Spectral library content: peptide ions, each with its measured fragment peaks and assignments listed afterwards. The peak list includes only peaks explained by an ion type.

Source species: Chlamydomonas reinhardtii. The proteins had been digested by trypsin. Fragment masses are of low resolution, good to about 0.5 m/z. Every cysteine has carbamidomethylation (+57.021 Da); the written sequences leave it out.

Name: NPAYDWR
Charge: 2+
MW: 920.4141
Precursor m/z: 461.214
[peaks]
(175.04,3) (y1),
(195.02,4) (b2-NH3),
(212.06,8) (b2),
(266.08,3) (b3-NH3),
(283.14,6) (b3),
(361.12,22) (y2),
(362.20,5) (y2 iso1),
(404.30,18) (y6(2+)),
(446.17,4) (b4),
(451.91,100) (parent-H2O(2+)),
(476.24,5) (y3),
(561.13,14) (b5),
(562.21,4) (b5 iso1),
(639.30,14) (y4),
(640.21,6) (y4 iso1),
(710.28,8) (y5),
(711.28,3) (y5 iso1)
END
How sure: 99%

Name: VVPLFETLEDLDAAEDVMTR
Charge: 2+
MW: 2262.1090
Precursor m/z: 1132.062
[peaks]
(407.26,6) (y3),
(621.43,10) (y5),
(750.39,15) (y6),
(751.31,4) (y6 iso1),
(821.44,20) (y7),
(822.51,8) (y7 iso1),
(881.67,4) (b8-H2O),
(892.50,12) (y8),
(893.41,5) (y8 iso1),
(899.56,8) (b8),
(900.59,4) (b8 iso1),
(1007.56,24) (y9),
(1008.46,7) (y9 iso1),
(1024.21,18) (y18-H2O(2+)),
(1028.68,8) (b9),
(1029.66,5) (b9 iso1),
(1033.38,100) (y18(2+)),
(1082.84,8) (y19(2+)),
(1120.65,8) (y10),
(1235.71,15) (y11),
(1236.63,9) (y11 iso1),
(1256.86,9) (b11),
(1257.80,6) (b11 iso1),
(1346.78,4) (y12-H2O),
(1364.72,20) (y12),
(1365.72,17) (y12 iso1),
(1371.87,7) (b12),
(1372.76,4) (b12 iso1),
(1442.92,10) (b13),
(1443.83,9) (b13 iso1),
(1477.80,6) (y13),
(1478.90,4) (y13 iso1),
(1513.87,9) (b14),
(1514.92,10) (b14 iso1),
(1578.90,4) (y14),
(1856.96,5) (b17),
(1857.97,5) (b17 iso1)
END
How sure: 99%

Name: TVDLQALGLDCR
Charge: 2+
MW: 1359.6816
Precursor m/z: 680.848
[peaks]
(316.17,13) (b3),
(335.14,17) (y2),
(429.24,6) (b4),
(450.17,30) (y3),
(539.32,7) (b5-H2O),
(557.31,10) (b5),
(563.31,20) (y4),
(580.99,8) (y10(2+)),
(610.35,17) (b6-H2O),
(620.34,100) (y5),
(621.39,21) (y5 iso1),
(628.36,17) (b6),
(671.73,22) (parent-H2O(2+)),
(723.50,31) (b7-H2O),
(724.49,11) (b7-H2O iso1),
(733.45,39) (y6),
(734.42,9) (y6 iso1),
(741.47,26) (b7),
(742.43,6) (b7 iso1),
(780.47,8) (b8-H2O),
(804.51,44) (y7),
(805.47,12) (y7 iso1),
(893.61,9) (b9-H2O),
(911.62,15) (b9),
(912.61,6) (b9 iso1),
(932.59,25) (y8),
(933.50,9) (y8 iso1),
(1026.60,6) (b10),
(1045.61,7) (y9),
(1160.69,21) (y10),
(1161.70,11) (y10 iso1)
END
How sure: 99%

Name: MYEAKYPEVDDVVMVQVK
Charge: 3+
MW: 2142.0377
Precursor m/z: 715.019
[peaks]
(267.08,15) (a2),
(295.06,9) (b2),
(374.27,7) (y3),
(424.18,5) (b3),
(473.36,23) (y4),
(474.42,6) (y4 iso1),
(495.16,6) (b4),
(556.27,12) (b9(2+)),
(604.39,50) (y5),
(605.42,15) (y5 iso1),
(613.87,11) (b10(2+)),
(623.27,7) (b5),
(671.53,70) (b11(2+) or y17(3+)),
(679.35,21) (y12(2+)),
(703.47,100) (y6),
(704.46,26) (y6 iso1),
(720.93,11) (b12(2+)),
(770.48,25) (b13(2+)),
(786.38,18) (b6),
(787.45,8) (b6 iso1),
(802.53,10) (y7),
(825.11,13) (y14(2+)),
(836.14,36) (b14(2+)),
(860.62,24) (y15(2+)),
(885.51,15) (b15(2+)),
(917.61,15) (y8),
(918.58,7) (y8 iso1),
(925.20,80) (y16(2+)),
(949.62,11) (b16(2+)),
(999.20,14) (b17(2+)),
(1006.74,30) (y17(2+)),
(1012.55,10) (b8),
(1032.59,11) (y9),
(1111.67,8) (b9),
(1341.67,7) (b11)
END
How sure: 99%

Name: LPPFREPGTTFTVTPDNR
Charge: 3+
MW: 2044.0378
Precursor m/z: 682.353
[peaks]
(289.19,10) (y2),
(501.24,18) (y4),
(540.01,46) (b10-H2O(2+)),
(549.02,8) (b10(2+)),
(602.27,32) (y5),
(603.21,7) (y5 iso1),
(622.47,19) (b11(2+)),
(644.93,50) (y17(3+)),
(672.82,21) (b12(2+)),
(701.39,13) (y6),
(713.55,20) (b13-H2O(2+)),
(722.54,22) (b13(2+) or b6-H2O),
(773.01,21) (b14(2+)),
(802.45,20) (y7),
(837.37,8) (b7),
(869.79,9) (y15(2+) or b16-H2O(2+)),
(879.16,13) (b16(2+)),
(918.19,100) (y16(2+))
END
How sure: 99%